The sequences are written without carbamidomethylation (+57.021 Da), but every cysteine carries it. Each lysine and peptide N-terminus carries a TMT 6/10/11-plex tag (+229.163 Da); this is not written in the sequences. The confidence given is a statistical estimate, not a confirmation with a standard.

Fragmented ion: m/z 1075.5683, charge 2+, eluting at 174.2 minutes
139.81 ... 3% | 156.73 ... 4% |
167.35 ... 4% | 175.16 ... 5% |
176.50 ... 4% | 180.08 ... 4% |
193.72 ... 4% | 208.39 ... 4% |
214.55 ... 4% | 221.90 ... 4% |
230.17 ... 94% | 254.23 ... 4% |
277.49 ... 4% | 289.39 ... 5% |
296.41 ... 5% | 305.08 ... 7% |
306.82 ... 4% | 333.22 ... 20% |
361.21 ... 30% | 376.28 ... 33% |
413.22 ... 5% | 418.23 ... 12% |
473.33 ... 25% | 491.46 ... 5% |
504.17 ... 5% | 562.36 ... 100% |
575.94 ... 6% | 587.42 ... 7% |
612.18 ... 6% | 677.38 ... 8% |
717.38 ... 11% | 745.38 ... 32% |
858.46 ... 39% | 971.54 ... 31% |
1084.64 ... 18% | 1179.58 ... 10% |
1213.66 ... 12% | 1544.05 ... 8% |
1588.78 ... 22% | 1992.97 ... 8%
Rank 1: MGPTELLIEMEDWK
Confidence: 99%
Other contenders: none found
Mods: only the fixed ones
Chemical formula: C91[13C]8H158N18[15N]2O28S2
Precursor error: +0.7 ppm
Explained intensity: 75%
Bond coverage: 10 of 13
Protein: Fibrinogen beta chain (FGB, P02675)
Position in protein: 335-348
Organism: Homo sapiens
Measured neutral mass: 2149.122 Da
Peak assignments:
230.17 → tag ion
333.22 → a1
361.21 → b1
376.28 → y1
418.23 → b2
562.36 → y2
677.38 → y3
717.38 → a5
745.38 → b5
858.46 → b6
971.54 → b7
1084.64 → b8
1213.66 → b9
1588.78 → b12

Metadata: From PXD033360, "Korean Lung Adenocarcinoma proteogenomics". The sample under study is from Homo sapiens. Recorded for this sample: material: lung tissue; clinical group: never-smoker lung adenocarcinoma without EGFR or ALK alteration; extract: tryptic peptides, high-pH reversed-phase fraction, global proteome; fraction: 12. Digested with trypsin. Instrument: Q Exactive; fragmentation: HCD.